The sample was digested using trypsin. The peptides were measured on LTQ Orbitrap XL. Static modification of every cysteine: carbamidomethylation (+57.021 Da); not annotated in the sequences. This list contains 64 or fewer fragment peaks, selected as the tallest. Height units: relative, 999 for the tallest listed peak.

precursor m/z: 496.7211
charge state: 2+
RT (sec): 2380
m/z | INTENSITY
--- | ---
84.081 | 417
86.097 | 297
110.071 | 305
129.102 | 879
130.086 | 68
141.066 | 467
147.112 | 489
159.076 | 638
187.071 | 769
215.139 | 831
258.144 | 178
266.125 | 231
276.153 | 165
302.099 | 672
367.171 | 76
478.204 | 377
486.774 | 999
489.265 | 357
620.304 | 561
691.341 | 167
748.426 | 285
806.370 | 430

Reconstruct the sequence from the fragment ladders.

The precursor at m/z 496.7211 with charge 2+ has a neutral mass of 991.428 Da.

y fragments, read from the C-terminus, starting with one water and one proton (19.018):
y1 147.112: +128.094 = K
y2 276.153: +129.041 = tentatively E
y ion 489.265: +213.112 = a gap that may be G + R, or N + V (this step gives no order)
y ion 620.304: +131.039 = M
y ion 691.341: +71.037 = A
y ion 806.370: +115.029 = D
What remains between the final y ion and the whole peptide (MH+)? 186.06 = a gap that may be W, or A + D, or E + G (this step gives no order)

b ladder, starting at 1.007 for a proton, read from the N-terminus:
b ion 187.071: +186.064 = a gap that may be W, or A + D, or E + G (this step gives no order)
b ion 302.099: +115.028 = D

The steps fix [186.064]DAM[213.112][129.041]K, where a mass stands for residues that they leave open.

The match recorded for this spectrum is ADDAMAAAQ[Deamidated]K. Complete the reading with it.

AD accounts for the 186.064 gap (calc. 186.064).
AAA accounts for the 213.112 gap (calc. 213.111).
Q[Deamidated] accounts for the 129.041 gap (calc. 129.043).
Whole peptide: calculated 991.428 Da, measured 991.428.

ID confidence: near certain, 98%
Annotation:
- 147.112: y1
- 276.153: y2
- 489.265: y5
- 620.304: y6
- 691.341: y7
- 806.370: y8
- 187.071: b2
- 302.099: b3
- 129.102: y1-H2O
- 130.086: y1-NH3
- 258.144: y2-H2O
- 159.076: a2
- 84.081: K-NH3 immonium